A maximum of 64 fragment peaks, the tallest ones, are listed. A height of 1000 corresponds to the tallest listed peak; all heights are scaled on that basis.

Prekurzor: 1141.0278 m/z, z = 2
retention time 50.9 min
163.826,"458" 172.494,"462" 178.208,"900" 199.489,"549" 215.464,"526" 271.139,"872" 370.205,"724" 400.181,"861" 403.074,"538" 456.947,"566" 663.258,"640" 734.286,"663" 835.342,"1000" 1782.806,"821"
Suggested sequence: VENGVVTDQIDYLTADEEDR
ID confidence: 90%
Chemical formula: C95H149N25O40 | Monoisotopic mass: 2280.0394 Da | Precursor mass error: +0.7 ppm | Matched intensity: 58% | Backbone bonds with an ion: 5 of 19 | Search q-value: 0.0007 | Source protein: DNA-directed RNA polymerase subunit beta (rpoB, P60281) | Residues: 510-529 | Observed mass: 2280.041 Da
Fragment matches:
663.26: y5
734.29: y6
835.34: y7
1782.81: y15
400.18: b4
271.14: NGV internal
370.21: NGVV internal

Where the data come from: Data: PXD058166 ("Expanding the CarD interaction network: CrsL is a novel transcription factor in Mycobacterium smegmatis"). Sample: Mycolicibacterium smegmatis. Experimental condition: material: cells; genotype: wild type (untagged); time: exponential phase (6 h); medium: Middlebrook 7H9 with 0.2% glycerol and 0.05% Tween 80; extract: anti-FLAG immunoprecipitation eluate. Proteins were proteolysed with trypsin. Data were collected with HCD fragmentation on Orbitrap Fusion Lumos.